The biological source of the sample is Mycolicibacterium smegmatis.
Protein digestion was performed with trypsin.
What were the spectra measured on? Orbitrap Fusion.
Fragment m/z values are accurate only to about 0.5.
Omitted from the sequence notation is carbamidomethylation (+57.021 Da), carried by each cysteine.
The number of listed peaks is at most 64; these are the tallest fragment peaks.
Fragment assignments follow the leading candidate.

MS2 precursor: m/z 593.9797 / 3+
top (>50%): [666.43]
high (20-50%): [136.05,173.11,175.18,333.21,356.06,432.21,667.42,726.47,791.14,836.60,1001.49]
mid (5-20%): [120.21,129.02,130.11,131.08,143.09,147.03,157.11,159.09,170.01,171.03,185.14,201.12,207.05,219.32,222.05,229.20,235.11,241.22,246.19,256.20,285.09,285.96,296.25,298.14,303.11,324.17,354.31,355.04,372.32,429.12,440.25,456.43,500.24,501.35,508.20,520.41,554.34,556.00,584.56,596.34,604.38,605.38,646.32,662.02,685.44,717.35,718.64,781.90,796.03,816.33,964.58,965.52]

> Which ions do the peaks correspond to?
175.18 y_1, 246.19 y_2, 333.21 y_3, 432.21 y_4, 666.43 y_6, 836.60 y_8, 964.58 y_10, 157.11 b_2, 256.20 b_3, 554.34 b_7, 685.44 b_8, 1001.49 b_12, 229.20 y_2-NH3, 136.05 imm. Y, 965.52 y_10 iso1

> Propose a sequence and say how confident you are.
VGVLGAGMMGAGIAYVSAR 0.99

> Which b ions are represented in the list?
b2, b3, b7, b8 and b12.

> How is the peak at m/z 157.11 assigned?
m/z: 157.11 | Ion: b_2 | Description: the first 2 residues (VG), charge 1+